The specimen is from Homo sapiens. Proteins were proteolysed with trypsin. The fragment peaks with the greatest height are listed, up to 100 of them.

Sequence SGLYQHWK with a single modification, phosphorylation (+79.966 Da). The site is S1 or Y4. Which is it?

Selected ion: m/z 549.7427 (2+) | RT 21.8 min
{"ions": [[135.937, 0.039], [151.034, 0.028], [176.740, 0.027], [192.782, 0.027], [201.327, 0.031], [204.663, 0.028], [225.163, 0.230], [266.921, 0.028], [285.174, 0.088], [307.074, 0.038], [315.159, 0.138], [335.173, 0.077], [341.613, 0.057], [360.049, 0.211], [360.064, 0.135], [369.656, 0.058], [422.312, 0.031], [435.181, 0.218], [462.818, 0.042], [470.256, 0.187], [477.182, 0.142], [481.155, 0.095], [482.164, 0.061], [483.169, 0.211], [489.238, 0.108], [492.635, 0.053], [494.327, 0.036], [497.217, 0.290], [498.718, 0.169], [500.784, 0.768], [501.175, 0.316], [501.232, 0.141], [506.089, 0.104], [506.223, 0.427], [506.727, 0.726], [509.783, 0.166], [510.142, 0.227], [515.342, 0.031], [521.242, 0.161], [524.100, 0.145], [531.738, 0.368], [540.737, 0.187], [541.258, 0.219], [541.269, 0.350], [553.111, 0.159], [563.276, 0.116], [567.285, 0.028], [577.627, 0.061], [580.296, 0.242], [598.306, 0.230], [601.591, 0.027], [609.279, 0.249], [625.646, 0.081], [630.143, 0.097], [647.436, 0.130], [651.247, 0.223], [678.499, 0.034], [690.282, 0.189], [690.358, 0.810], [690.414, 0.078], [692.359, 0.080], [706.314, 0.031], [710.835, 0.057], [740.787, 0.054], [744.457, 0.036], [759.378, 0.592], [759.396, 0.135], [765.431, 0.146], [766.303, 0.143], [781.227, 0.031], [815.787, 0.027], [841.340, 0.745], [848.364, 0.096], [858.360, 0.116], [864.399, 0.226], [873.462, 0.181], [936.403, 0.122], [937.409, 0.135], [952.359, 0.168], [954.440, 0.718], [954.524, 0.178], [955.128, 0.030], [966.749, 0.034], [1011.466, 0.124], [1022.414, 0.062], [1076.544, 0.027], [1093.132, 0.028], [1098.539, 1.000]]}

y7^2 at 506.223, y5 at 841.340 and y6 at 954.440 can be matched with the modification on Y4, but not with it on S1. The modification is assigned to Y4: SGLY(+79.97)QHWK.

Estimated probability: 0.99
Matched peaks:
| m/z | ion |
|---|---|
| 470.256 | y3 |
| 483.169 | b4-H2O |
| 501.175 | b4 |
| 506.223 | y7^2 |
| 540.737 | p-H2O^2 |
| 580.296 | y4-H2O |
| 598.306 | y4 |
| 766.303 | b6 |
| 841.340 | y5 |
| 937.409 | y6-NH3 |
| 952.359 | b7 |
| 954.440 | y6 |